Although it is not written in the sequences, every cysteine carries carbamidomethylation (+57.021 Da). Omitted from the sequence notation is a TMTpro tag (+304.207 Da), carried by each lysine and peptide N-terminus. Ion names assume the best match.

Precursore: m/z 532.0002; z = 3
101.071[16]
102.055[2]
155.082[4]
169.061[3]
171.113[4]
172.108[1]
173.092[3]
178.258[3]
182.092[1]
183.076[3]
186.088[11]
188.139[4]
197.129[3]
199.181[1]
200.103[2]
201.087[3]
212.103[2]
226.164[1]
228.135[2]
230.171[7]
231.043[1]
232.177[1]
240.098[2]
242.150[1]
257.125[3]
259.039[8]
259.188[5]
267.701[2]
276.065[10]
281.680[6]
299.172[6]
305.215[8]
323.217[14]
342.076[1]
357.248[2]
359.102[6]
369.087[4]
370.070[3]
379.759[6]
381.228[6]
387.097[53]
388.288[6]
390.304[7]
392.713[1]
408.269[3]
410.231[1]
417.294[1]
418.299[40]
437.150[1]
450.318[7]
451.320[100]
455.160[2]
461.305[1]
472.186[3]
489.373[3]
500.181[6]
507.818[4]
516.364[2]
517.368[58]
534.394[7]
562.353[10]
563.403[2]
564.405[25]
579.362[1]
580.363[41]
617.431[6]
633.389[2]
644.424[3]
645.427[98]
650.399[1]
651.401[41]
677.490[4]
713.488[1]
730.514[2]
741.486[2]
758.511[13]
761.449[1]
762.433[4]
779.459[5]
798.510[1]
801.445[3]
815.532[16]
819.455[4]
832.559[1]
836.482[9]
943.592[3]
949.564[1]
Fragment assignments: 451.320 [y1], 226.164 [y1++], 580.363 [y2], 651.401 [y3], 779.459 [y4], 836.482 [y5], 949.564 [y6], 418.299 [b1], 517.368 [b2], 645.427 [b3], 758.511 [b4], 815.532 [b5], 943.592 [b6], 562.353 [y2-H2O], 281.680 [y2-H2O++], 633.389 [y3-H2O], 761.449 [y4-H2O], 762.433 [y4-NH3], 381.228 [y4-H2O++], 819.455 [y5-NH3], 410.231 [y5-NH3++], 741.486 [b4-NH3], 798.510 [b5-NH3], 390.304 [a1], 489.373 [a2], 617.431 [a3], 730.514 [a4], 171.113 [internal LG], 172.108 [internal QA-CO], 173.092 [internal AE-CO], 183.076 [internal AE-H2O], 186.088 [internal GQ], 200.103 [internal QA], 201.087 [internal AE], 228.135 [internal VQ], 242.150 [internal QL], 257.125 [internal GQA], 299.172 [internal QLG], 101.071 [immonium Q], 102.055 [immonium E], 305.215 [intact tag]
Candidate sequences:
1. LVQLGQAEK (prob. 0.99)
Chemical formula: C59[13C]14H126N14[15N]4O20
Precursor error: +2.6 ppm
Share of listed intensity explained: 70%
Cleavages seen: 8 of 8
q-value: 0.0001
Protein: Ubiquinone biosynthesis protein COQ9, mitochondrial (Coq9, Q8K1Z0)
Protein's organism: Mus musculus
Precursor neutral mass: 1592.979 Da
Order not shown by the fragments: none

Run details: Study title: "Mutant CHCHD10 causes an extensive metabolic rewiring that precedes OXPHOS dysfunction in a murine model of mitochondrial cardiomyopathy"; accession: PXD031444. The sample was taken from Mus musculus. Sample details: material: heart. Proteins were proteolysed with trypsin. How were the spectra acquired? On Orbitrap Fusion Lumos, using HCD.